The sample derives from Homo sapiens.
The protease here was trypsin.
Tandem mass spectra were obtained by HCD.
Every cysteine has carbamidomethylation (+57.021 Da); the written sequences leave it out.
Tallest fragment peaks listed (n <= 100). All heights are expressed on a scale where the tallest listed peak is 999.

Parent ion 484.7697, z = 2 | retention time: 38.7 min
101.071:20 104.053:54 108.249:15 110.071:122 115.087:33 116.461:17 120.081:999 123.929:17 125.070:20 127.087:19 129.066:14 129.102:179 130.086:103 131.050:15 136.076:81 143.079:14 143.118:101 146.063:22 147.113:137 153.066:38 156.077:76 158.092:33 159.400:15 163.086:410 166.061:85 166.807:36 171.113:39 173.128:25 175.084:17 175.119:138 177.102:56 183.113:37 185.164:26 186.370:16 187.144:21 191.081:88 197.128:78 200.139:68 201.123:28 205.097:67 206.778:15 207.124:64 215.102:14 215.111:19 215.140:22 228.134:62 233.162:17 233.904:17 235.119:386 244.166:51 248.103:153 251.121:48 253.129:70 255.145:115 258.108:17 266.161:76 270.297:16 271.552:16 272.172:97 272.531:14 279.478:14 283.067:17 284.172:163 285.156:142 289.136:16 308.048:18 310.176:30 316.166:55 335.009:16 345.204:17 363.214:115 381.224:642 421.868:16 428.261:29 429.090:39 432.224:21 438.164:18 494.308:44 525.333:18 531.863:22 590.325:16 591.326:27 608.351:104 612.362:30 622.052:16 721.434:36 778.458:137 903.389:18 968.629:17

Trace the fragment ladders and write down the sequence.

The precursor sits at m/z 484.7697 with charge 2+, so the neutral mass is 967.525 Da.

Reading the y ions from the C-terminus, with water plus a proton (19.018) as the start:
y1 147.113: +128.095 = K
y2 284.172: +137.059 = H
y3 381.224: +97.052 = P
y4 494.308: +113.084 = L/I
y5 608.351: +114.043 = N
y6 721.434: +113.083 = L/I
y7 778.458: +57.024 = G
Delta mass, final y ion to intact peptide (MH+): 190.07 = F with the terminal +43.01

The b ladder begins at 1.007 (a proton) and is read from the N-terminus:
b1 191.081: +190.074 = F with the terminal +43.01
b2 248.103: +57.022 = G

The peptide in the match is (+43.01)-FGINIPHK, at 967.524 Da by calculation. Caveat: nothing in these steps tells L from I.

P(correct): 99%
Peak annotations:
110.071 immonium H
120.081 immonium F
129.102 y1-H2O
130.086 y1-NH3
143.118 int. GI-CO
147.113 y1
163.086 a1
171.113 int. GI
191.081 b1
200.139 int. IN-CO
207.124 int. PH-CO
228.134 int. IN
235.119 int. PH
248.103 b2
266.161 y2-H2O
284.172 y2
285.156 int. GIN
363.214 y3-H2O
381.224 y3
494.308 y4
591.326 y5-NH3
608.351 y5
721.434 y6
778.458 y7